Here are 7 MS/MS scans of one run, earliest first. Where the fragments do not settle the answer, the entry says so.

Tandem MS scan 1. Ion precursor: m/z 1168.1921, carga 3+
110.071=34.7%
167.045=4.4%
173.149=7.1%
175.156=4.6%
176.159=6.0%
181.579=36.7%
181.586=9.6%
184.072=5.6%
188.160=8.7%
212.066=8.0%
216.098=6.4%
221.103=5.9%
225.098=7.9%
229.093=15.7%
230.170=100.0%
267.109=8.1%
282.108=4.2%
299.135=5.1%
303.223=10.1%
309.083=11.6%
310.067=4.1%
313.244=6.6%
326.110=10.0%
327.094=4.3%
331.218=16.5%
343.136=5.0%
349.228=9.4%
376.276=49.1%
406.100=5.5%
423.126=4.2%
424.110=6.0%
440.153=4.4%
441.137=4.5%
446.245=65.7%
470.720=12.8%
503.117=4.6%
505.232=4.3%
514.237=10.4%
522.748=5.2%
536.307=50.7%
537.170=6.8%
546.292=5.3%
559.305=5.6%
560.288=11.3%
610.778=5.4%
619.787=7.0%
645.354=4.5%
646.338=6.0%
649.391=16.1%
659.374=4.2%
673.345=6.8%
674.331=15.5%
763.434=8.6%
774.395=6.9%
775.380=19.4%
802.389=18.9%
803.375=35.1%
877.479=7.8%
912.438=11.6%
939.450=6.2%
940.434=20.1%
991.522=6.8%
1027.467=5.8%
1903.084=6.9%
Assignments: 230.170 cleaved tag | 446.245 b2 | 536.307 y2 | 376.276 y1 | 803.375 b5 | 110.071 immonium H | 940.434 b6 | 775.380 a5 | 331.218 b1 | 649.391 y3 | 229.093 int(NN) | 674.331 b4 | 470.720 b6^2 | 912.438 a6 | 560.288 b3 | 514.237 b7^2 | 303.223 a1 | 763.434 y4 | 267.109 int(EH) | 225.098 int(HS) | 877.479 y5 | 619.787 b9-H2O^2 | 991.522 y6 | 216.098 int(SQ) | 646.338 a4 | 1027.467 b7 | 343.136 int(NNN) | 505.232 b7-H2O^2
Peptide: (+229.16)-TN(+0.98)NNEHSQTLDNNNNNDNNNNNNIC(+57.02)K(+229.16)
Match probability: 0.90
Precursor error: -0.6 ppm; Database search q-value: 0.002; Precursor neutral mass: 3501.554 Da; Order not fixed by the main ion series: Q8-N20

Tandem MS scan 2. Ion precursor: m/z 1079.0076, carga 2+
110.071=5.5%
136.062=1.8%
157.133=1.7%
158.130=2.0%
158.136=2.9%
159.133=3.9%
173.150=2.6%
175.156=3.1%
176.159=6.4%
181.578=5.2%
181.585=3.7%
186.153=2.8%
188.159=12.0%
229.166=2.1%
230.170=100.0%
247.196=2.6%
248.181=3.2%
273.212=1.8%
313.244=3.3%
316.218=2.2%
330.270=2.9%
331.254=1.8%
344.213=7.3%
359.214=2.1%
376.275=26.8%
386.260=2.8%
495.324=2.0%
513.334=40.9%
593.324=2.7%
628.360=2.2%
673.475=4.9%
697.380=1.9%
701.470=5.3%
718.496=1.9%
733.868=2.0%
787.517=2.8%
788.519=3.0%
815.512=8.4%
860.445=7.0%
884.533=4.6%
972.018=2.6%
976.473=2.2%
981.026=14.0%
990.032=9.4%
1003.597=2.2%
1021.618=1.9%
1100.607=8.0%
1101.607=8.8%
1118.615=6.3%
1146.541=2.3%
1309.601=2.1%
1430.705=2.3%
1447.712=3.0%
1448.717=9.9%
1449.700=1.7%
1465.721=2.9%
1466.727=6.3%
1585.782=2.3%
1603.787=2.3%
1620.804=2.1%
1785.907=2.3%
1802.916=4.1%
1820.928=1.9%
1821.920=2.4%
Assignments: 230.170 cleaved tag | 513.334 y2 | 376.275 y1 | 1101.607 b6-H2O 13C | 815.512 b3 | 1100.607 b6-H2O | 344.213 b1 | 1118.615 b6 | 110.071 immonium H | 701.470 b2 | 673.475 a2 | 884.533 b4-H2O | 788.519 a3 13C | 787.517 a3 | 1003.597 b5 | 316.218 a1 | 628.360 y3 | 495.324 y2-H2O | 697.380 y4-H3PO4
Peptide: (+229.16)-NK(+229.16)NSTDY(+79.97)S(+79.97)DHK(+229.16) as its M+1 isotope
Match probability: 0.60
Other candidates: (+229.16)-NK(+229.16)NS(+79.97)TDYS(+79.97)DHK(+229.16) as its M+1 isotope - 0.25; (+229.16)-NK(+229.16)NST(+79.97)DYS(+79.97)DHK(+229.16) as its M+1 isotope - 0.10
Precursor neutral mass: 2156.001 Da (M+1 peak)

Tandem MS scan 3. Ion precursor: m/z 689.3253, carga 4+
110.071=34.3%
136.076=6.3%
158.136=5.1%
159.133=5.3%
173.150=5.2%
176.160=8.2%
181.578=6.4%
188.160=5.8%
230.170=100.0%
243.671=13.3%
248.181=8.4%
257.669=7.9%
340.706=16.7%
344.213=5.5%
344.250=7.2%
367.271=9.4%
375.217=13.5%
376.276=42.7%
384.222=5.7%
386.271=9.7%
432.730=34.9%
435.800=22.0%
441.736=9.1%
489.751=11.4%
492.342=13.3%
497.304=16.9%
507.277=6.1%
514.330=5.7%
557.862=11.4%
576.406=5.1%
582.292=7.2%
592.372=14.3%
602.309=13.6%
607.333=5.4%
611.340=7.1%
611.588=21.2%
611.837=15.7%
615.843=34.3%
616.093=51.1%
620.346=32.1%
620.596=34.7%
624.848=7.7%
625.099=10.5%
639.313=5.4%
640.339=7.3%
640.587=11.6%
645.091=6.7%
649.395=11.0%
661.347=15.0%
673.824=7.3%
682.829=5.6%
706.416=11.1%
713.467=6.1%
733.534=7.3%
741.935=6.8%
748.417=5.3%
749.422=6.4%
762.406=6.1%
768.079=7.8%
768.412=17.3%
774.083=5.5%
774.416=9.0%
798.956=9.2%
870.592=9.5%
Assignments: 230.170 cleaved tag | 376.276 y1 | 110.071 immonium H | 435.800 y3^2 | 497.304 b2-NH3 | 340.706 b4-H3PO4^2 | 592.372 y6-H3PO4^2 | 492.342 y4^2 | 557.862 y5^2 | 706.416 y8-H3PO4^2 | 649.395 y7-H3PO4^2 | 386.271 b1 | 870.592 y3 | 367.271 y2^2 | 798.956 y10-H3PO4^2 | 257.669 b2^2 | 733.534 y2 | 741.935 y9-H3PO4^2 | 514.330 b2
Peptide: (+229.16)-RQPS(+79.97)S(+79.97)DNANNS(+79.97)MIHK(+229.16)K(+229.16)
Match probability: 0.90
Precursor error: -0.4 ppm; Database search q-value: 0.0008; Precursor neutral mass: 2753.272 Da; Order not fixed by the main ion series: P3-S11

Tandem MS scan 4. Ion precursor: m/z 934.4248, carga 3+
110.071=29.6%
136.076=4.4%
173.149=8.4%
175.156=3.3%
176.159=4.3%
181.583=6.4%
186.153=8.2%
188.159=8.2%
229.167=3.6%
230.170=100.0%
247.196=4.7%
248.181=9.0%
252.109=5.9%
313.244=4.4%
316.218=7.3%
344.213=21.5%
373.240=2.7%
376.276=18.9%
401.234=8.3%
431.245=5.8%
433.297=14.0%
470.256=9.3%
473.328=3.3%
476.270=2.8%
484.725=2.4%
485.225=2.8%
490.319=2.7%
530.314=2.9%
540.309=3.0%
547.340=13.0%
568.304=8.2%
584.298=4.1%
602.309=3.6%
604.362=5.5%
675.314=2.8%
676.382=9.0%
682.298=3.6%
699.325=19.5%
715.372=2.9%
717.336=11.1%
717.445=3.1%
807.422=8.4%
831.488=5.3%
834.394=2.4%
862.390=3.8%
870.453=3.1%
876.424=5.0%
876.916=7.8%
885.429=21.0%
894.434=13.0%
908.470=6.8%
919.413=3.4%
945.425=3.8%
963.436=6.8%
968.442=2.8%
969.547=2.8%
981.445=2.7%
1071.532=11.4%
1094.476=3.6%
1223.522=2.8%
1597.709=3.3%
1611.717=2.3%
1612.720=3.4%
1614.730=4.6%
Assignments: 230.170 cleaved tag | 110.071 immonium H | 344.213 b1 | 376.276 y1 | 568.304 b3 | 316.218 a1 | 431.245 b2 | 604.362 y3 | 831.488 y5 | 717.445 y4 | 540.309 a3 | 715.372 b4 | 490.319 y2
Peptide: (+229.16)-NSHFS(+79.97)S(+79.97)DINTTTHHNINNK(+229.16) as its M+2 isotope
Match probability: 0.20
Other candidates: (+229.16)-NSHFSS(+79.97)DINTTT(+79.97)HHNINNK(+229.16) as its M+2 isotope - 0.15; (+229.16)-NSHFS(+79.97)SDINTTT(+79.97)HHNINNK(+229.16) as its M+2 isotope - 0.10; (+229.16)-NSHFSS(+79.97)DINTT(+79.97)THHNINNK(+229.16) as its M+2 isotope - 0.10
Precursor neutral mass: 2800.253 Da (M+2 peak)

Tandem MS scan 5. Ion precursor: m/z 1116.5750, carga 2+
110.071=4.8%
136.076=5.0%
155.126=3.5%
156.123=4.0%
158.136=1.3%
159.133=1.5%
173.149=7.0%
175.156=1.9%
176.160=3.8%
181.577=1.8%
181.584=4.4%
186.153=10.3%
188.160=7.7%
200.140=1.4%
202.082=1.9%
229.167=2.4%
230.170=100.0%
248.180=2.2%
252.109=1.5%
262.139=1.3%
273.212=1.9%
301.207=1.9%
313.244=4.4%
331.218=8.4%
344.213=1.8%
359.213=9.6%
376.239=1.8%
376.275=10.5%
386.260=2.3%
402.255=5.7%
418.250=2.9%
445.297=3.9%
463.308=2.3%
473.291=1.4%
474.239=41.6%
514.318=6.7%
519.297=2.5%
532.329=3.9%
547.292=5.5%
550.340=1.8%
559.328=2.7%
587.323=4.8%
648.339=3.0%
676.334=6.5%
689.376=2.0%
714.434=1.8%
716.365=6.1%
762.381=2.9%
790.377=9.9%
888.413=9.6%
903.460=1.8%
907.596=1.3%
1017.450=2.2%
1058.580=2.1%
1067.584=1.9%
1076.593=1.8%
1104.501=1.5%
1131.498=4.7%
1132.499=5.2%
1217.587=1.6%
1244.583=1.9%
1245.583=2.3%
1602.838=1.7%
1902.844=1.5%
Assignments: 230.170 cleaved tag | 474.239 b2 | 376.275 y1 | 888.413 b6 | 359.213 b1 | 331.218 a1 | 716.365 b4 | 1132.499 b8 13C | 587.323 b3 | 1131.498 b8 | 445.297 y2-H2O | 532.329 y3-H3PO4 | 559.328 a3 | 1245.583 b9 13C | 463.308 y2 | 1017.450 b7 | 1244.583 b9 | 714.434 int(ENLK(+229.16))
Peptide: (+229.16)-EDIEGDENLK(+229.16)S(+79.97)SK(+229.16) as its M+1 isotope
Match probability: 0.75
Other candidates: (+229.16)-EDIEGDENLK(+229.16)SS(+79.97)K(+229.16) as its M+1 isotope - 0.20
Precursor neutral mass: 2231.135 Da (M+1 peak)

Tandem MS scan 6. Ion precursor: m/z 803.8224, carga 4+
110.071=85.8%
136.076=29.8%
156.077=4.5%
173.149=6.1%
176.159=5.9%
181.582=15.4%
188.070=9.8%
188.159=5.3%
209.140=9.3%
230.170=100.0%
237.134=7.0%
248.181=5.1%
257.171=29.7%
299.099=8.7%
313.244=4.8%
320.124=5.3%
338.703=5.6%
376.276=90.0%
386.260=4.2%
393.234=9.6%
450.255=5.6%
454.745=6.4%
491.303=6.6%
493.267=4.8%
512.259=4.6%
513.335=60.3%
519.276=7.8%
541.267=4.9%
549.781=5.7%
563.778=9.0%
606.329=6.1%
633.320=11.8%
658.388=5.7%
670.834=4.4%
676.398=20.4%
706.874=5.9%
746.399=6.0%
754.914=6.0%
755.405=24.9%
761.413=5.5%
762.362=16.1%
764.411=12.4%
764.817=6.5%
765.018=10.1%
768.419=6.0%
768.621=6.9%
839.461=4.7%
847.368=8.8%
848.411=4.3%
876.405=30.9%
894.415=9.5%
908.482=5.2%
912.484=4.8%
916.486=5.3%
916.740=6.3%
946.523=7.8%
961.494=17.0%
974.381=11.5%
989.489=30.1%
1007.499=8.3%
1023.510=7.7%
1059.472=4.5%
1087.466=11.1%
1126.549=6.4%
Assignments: 230.170 cleaved tag | 376.276 y1 | 110.071 immonium H | 513.335 y2 | 876.405 b6-H3PO4 | 989.489 b7-H3PO4 | 136.076 immonium Y | 257.171 y2^2 | 676.398 y3 | 762.362 b5-H3PO4 | 633.320 b4-H3PO4 | 974.381 b6 | 1087.466 b7 | 393.234 b1 | 209.140 int(HV-CO) | 563.778 b8-H3PO4^2 | 519.276 b3-H3PO4 | 1023.510 y6-H3PO4 | 237.134 int(HV) | 1126.549 b8-H3PO4 | 454.745 y5-H3PO4^2 | 658.388 y3-H2O | 338.703 y3^2 | 450.255 b2 | 908.482 y5-H3PO4 | 839.461 y4 | 512.259 y6-H3PO4^2 | 1059.472 a7
Peptide: (+229.16)-YGS(+79.97)NENLHVNS(+79.97)DEENDS(+79.97)YYHK(+229.16)
Match probability: 0.90
Precursor error: -0.3 ppm; Precursor neutral mass: 3211.260 Da; Order not fixed by the main ion series: S3-N6, H8-S17

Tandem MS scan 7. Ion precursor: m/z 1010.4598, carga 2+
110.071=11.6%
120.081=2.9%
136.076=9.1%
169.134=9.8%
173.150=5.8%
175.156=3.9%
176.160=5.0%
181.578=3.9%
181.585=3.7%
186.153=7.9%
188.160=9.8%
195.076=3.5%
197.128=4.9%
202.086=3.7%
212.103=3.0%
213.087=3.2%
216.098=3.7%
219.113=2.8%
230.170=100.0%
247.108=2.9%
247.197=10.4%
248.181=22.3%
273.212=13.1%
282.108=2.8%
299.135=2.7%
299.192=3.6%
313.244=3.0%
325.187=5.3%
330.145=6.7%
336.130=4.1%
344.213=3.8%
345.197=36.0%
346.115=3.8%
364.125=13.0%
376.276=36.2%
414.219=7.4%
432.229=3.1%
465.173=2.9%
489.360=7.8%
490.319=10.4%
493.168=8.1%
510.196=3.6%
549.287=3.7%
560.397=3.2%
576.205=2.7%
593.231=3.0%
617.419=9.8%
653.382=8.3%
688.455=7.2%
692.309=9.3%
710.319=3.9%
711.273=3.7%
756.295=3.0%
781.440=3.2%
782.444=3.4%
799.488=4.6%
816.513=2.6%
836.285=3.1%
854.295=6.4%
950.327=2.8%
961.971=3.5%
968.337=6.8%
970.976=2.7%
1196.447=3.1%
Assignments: nothing assigned
Peptide: no reliable match
Precursor neutral mass: 2018.905 Da

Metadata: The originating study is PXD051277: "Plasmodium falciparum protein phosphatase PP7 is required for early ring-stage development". The sample was taken from Plasmodium falciparum 3D7. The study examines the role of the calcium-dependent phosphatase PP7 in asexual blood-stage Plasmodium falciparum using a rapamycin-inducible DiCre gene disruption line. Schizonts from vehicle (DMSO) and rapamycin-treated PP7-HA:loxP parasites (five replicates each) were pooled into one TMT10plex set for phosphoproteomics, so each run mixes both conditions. Conditions of this sample: strain: 3D7 DiCre PP7-HA:loxP; material: schizonts (saponin-lysed parasite pellet); medium: RPMI 1640 with Albumax II in human erythrocytes; extract: SMOAC phosphopeptide enrichment, basic reversed-phase fractionation; tmt channels: vehicle (DMSO) vs rapamycin-induced PP7 disruption, 5 each; fraction: fraction 4. Proteolytic enzyme: trypsin. MS2 spectra: HCD, acquired on Orbitrap Eclipse.